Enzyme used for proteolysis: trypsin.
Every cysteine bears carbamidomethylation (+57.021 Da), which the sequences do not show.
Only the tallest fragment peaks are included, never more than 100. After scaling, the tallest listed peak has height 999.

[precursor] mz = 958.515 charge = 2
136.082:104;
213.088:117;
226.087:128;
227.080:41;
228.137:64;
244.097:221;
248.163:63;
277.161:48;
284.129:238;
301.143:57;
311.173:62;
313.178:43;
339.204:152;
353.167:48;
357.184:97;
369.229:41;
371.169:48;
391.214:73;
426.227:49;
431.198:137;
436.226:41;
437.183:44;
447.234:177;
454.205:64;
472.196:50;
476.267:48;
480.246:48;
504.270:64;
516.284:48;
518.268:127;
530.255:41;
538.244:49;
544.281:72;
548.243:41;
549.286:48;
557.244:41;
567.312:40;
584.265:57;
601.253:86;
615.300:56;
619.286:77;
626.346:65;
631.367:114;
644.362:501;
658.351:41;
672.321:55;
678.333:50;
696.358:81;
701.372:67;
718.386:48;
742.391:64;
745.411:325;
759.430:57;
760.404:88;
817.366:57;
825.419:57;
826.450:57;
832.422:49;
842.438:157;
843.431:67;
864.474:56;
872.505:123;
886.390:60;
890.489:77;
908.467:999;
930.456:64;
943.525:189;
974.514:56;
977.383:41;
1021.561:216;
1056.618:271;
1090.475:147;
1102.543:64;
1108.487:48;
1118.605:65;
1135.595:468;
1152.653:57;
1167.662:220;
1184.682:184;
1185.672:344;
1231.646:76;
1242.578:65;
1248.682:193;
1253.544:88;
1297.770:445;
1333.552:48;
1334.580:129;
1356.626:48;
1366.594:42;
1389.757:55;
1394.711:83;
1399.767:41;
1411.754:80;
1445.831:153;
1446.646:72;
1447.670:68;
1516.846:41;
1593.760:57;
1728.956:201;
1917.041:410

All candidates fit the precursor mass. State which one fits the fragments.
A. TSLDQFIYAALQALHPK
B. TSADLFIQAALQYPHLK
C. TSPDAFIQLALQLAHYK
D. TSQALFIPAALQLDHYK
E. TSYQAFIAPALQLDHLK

TSPDAFIQLALQLAHYK (C).

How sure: 99%
Fragment matches: {"447.234": "y3", "518.268": "y4", "631.367": "y5", "759.430": "y6", "872.505": "y7", "943.525": "y8", "1056.618": "y9", "1184.682": "y10", "1297.770": "y11", "864.474": "y15^2+", "472.196": "b5", "742.391": "y6-NH3", "1167.662": "y10-NH3", "601.253": "b6-H2O"}